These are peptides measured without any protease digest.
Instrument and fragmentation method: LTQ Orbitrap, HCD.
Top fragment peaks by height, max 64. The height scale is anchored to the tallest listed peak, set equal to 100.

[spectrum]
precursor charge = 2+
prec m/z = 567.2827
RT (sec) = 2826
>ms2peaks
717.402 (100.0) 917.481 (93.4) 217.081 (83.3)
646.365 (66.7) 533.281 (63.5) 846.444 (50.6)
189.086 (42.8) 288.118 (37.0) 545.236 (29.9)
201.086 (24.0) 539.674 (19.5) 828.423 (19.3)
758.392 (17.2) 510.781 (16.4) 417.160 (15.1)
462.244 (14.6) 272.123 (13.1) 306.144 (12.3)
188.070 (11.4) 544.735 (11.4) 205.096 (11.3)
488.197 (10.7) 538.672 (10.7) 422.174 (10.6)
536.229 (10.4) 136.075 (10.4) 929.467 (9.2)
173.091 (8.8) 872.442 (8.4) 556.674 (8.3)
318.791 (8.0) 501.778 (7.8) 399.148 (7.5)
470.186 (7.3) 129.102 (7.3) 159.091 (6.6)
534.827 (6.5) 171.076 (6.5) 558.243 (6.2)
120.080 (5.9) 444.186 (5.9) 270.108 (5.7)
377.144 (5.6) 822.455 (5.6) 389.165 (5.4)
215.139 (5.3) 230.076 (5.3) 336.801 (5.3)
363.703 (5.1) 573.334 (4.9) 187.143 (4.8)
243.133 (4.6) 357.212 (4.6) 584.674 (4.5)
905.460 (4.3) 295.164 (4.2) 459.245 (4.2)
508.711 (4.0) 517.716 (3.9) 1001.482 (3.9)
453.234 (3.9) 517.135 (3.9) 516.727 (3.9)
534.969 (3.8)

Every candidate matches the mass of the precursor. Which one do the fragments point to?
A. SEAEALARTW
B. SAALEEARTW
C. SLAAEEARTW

Answer: A, SEAEALARTW.

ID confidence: secure, 99%
Marked peaks: W immonium at 159.091, int. EA-CO at 173.091, a2 at 189.086, int. EA at 201.086, y1 at 205.096, b2 at 217.081, b3-H2O at 270.108, int. AEA at 272.123, b3 at 288.118, y2 at 306.144, a4 at 389.165, b4-H2O at 399.148, b4 at 417.160, y8++ at 459.245, y3 at 462.244, b5-H2O at 470.186, b5 at 488.197, y4 at 533.281, y5 at 646.365, y6 at 717.402, b8 at 828.423, y7 at 846.444, y8 at 917.481, b9 at 929.467